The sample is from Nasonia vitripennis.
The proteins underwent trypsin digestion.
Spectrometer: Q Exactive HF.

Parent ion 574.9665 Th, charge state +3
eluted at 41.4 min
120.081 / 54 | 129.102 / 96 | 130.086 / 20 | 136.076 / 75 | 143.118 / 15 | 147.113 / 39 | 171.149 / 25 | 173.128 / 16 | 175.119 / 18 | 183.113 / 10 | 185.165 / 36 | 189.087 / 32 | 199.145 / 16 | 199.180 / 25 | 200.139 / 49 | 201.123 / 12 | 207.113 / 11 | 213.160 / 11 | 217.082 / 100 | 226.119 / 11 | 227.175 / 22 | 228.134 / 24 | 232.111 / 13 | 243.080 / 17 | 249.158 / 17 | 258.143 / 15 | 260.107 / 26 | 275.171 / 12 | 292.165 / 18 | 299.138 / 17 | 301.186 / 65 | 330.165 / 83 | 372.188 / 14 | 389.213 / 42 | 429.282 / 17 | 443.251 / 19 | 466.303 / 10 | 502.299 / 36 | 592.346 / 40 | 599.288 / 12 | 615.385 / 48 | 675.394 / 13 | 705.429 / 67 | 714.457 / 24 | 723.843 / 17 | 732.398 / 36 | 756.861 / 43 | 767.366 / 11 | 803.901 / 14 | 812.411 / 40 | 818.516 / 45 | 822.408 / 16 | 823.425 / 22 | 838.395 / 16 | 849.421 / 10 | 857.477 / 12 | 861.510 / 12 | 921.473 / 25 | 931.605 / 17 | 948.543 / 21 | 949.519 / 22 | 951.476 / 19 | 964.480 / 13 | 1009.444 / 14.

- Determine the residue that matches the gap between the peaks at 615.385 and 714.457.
  Delta = 99.072; match: valine (V) (residue mass 99.068).

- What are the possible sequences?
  {"VC[Carbamidomethyl]NGTDKSFVLINQK": "99%"}

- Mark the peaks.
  {"120.08": "F immonium", "129.10": "y1-H2O", "130.09": "y1-NH3", "147.11": "y1", "232.11": "a2", "258.14": "y2-NH3", "260.11": "b2", "275.17": "y2", "372.19": "y3-NH3", "389.21": "y3", "502.30": "y4", "615.39": "y5", "714.46": "y6", "732.40": "y13^2", "803.90": "y14-NH3^2", "812.41": "y14^2", "861.51": "y7", "948.54": "y8", "1009.44": "b9"}
Probable co-eluting peptide: SELLLYKPGK, 2+, precursor 574.34. Ions: b2 217.08, y3 301.19, b3 330.17, y4 429.28, b4 443.25, y5 592.35, y6 705.43, y7 818.52